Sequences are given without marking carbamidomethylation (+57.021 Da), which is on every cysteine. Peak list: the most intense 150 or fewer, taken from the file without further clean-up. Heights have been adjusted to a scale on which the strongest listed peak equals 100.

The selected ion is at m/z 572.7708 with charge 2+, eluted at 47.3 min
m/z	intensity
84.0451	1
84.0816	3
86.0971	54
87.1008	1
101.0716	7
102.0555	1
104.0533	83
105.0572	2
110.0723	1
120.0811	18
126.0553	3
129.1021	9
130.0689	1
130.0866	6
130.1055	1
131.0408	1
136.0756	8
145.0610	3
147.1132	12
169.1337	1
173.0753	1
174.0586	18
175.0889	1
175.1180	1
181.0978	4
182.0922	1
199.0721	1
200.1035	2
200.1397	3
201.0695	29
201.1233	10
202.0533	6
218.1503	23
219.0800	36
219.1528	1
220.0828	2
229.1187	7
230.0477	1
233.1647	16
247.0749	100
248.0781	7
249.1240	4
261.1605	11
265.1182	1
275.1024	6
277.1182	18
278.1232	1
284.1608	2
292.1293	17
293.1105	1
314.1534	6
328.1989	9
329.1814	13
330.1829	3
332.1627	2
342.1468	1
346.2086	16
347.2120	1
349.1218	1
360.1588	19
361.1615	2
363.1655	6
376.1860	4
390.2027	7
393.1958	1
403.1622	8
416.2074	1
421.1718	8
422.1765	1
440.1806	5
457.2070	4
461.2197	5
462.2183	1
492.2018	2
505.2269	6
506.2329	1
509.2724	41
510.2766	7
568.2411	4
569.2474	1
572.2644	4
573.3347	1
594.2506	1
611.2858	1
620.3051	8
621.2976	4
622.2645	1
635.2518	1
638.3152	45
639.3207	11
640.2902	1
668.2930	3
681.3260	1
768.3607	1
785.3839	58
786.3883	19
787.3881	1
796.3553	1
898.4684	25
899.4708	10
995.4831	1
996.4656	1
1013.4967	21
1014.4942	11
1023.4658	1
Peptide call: (ac)-M(ox)GLTPAEDPR - 55%
Neutral mass: 1143.527 Da
Assigned peaks:
b2: 247.0749
imm. M: 104.0533
y7: 785.3839
imm. L/I: 86.0971
a2: 219.0800
y8: 898.4684
y7+i: 786.3883
b3: 360.1588
y8+i: 899.4708
b2+i: 248.0781
imm. M+i: 105.0572
a2+i: 220.0828
a3: 332.1627
b3+i: 361.1615
imm. E-H2O: 84.0451
b3-H2O: 342.1468
y7-NH3: 768.3607
imm. L/I+i: 87.1008
y7+2i: 787.3881
y7(2+): 393.1958
y1: 175.1180
imm. E: 102.0555
b6-H2O: 611.2858

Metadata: Sampled organism(s): Frankia alni ACN14a. Recorded for this sample: strain: ACN14a. Cleaved with trypsin. Measured on Q Exactive.